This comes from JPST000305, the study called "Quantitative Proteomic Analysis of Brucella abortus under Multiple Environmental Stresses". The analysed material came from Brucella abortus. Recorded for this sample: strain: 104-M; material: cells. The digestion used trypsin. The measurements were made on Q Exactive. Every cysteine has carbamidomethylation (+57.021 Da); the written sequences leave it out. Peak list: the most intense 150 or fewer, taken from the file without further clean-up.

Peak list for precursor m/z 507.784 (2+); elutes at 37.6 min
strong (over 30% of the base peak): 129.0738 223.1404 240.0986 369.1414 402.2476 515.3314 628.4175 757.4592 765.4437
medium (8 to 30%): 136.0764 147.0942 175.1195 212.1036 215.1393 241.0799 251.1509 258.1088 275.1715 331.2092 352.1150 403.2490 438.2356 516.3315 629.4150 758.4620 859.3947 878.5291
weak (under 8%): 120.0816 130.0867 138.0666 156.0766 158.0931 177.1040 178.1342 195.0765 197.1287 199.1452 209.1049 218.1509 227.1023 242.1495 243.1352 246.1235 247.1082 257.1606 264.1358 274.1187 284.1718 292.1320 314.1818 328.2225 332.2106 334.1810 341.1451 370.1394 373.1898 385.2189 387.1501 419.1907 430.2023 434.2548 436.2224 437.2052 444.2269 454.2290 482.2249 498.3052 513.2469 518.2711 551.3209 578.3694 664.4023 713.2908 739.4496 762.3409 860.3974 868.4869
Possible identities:
1. EQEILAGVR (secure)
Modified residues: none; Monoisotopic mass: 1013.5506 Da; Intensity explained: 61%; Cleavages seen: 6 of 8; Precursor neutral mass: 1013.553 Da; Stretches of unproven order: E1-Q2, G7-V8
Interpreted peaks:
y1-NH3	158.0931
y1	175.1195
internal-EI-CO	215.1393
b2-H2O	240.0986
b2-NH3	241.0799
internal-LAG	242.1495
internal-EI	243.1352
y2-NH3	257.1606
b2	258.1088
y3-NH3	314.1818
y3	331.2092
y3 13C	332.2106
b3-H2O	369.1414
y4-NH3	385.2189
b3	387.1501
y4	402.2476
y4 13C	403.2490
y8-H2O^2+	434.2548
b4-H2O	482.2249
y5-NH3	498.3052
y5	515.3314
y5 13C	516.3315
y6	628.4175
y6 13C	629.4150
y7-H2O	739.4496
y7	757.4592
y7 13C	758.4620
y8-NH3	868.4869
Another precursor seems to contribute: HITLLYGAK (2+, m/z 508.30): y2 218.1509, b2 251.1509, y3 275.1715, y4 438.2356, y5 551.3209, b5 578.3694, y6 664.4023